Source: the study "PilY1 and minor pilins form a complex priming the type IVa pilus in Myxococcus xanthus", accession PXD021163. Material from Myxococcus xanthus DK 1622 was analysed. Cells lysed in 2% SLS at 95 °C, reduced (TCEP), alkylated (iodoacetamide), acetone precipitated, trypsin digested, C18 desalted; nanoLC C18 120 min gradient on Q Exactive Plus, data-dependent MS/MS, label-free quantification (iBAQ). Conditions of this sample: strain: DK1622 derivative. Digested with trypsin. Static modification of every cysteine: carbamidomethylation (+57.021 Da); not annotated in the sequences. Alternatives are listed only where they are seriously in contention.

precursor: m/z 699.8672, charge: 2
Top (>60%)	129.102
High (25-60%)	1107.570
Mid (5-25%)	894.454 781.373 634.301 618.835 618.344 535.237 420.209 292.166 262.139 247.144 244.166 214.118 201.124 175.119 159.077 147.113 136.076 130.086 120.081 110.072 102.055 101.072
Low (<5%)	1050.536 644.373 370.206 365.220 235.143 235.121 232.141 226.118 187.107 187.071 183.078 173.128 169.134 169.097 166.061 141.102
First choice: YKGGVLFVDSADK
Confidence in the match: near certain, 99%
Runners-up: n/a
Chemical formula: C64H99N15O20
Theoretical neutral mass: 1397.7191 Da
Cleavages seen: 8 of 12
Protein match: Carboxyl transferase domain protein (MXAN_3759, Q1D5Y2)
Residues: 326-338
Organism: Myxococcus xanthus
Neutral mass: 1397.720 Da
Residues the ladder does not order: Y1-K2, G3-V5, S10-A11
Annotated peaks:
120.081,Imm-F
129.102,y1-18
130.086,y1-17
136.076,Imm-Y
147.113,y1
159.077,int. SA
187.071,int. AD
214.118,int. GGV
247.144,int. FV
262.139,y2
292.166,b2
420.209,y4
535.237,y5
634.301,y6
781.373,y7
894.454,y8
1107.570,y11